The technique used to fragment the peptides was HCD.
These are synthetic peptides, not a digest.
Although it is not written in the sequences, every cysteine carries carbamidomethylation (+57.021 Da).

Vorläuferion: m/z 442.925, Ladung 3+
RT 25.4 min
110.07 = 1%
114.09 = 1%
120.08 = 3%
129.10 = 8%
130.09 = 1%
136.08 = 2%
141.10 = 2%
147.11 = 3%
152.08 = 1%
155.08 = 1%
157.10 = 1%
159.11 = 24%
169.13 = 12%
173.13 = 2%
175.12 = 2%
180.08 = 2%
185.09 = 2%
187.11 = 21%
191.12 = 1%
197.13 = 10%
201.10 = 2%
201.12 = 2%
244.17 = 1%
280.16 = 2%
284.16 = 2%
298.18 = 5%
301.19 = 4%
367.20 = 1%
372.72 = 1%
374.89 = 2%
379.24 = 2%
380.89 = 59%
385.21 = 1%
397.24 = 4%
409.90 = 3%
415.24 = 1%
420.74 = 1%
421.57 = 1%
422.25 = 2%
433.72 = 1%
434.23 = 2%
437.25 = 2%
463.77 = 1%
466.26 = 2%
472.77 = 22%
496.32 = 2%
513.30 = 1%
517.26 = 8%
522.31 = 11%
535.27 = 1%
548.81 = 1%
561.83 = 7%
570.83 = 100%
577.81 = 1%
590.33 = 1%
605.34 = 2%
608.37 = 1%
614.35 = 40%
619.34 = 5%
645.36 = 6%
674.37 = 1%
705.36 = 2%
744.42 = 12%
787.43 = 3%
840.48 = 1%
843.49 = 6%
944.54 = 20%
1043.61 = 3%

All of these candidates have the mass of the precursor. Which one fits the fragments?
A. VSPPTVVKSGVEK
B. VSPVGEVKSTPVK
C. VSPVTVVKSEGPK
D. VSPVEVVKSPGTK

Candidate C. Matched b and y ion counts: 7 for A, 9 for B, 17 for C and 9 for D.

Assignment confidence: 0.99
Explained peaks:
570.83: y(11)²⁺
380.89: y(11)³⁺
614.35: y(12)²⁺
159.11: a(2)
472.77: y(9)²⁺
187.11: b(2)
944.54: y(9)
169.13: PV-CO internal
744.42: y(7)
522.31: y(10)²⁺
197.13: PV internal
129.10: y(1)-H2O
517.26: y(5)
561.83: y(11)-H2O²⁺
645.36: y(6)
843.49: y(8)
298.18: PVT internal
301.19: y(3)
397.24: b(8)-NH3²⁺
147.11: y(1)
1043.61: y(10)
409.90: y(12)³⁺
201.12: VT internal
496.32: PVTVV internal
185.09: SP internal
422.25: y(8)²⁺
173.13: VT-CO internal
605.34: y(12)-H2O²⁺
437.25: precursor-NH3³⁺
280.16: PVT-H2O internal
284.16: b(3)
466.26: b(5)-H2O
463.77: y(9)-H2O²⁺
385.21: SPVT internal
130.09: y(1)-NH3
157.10: SP-CO internal
372.72: y(7)²⁺
244.17: y(2)
155.08: GP internal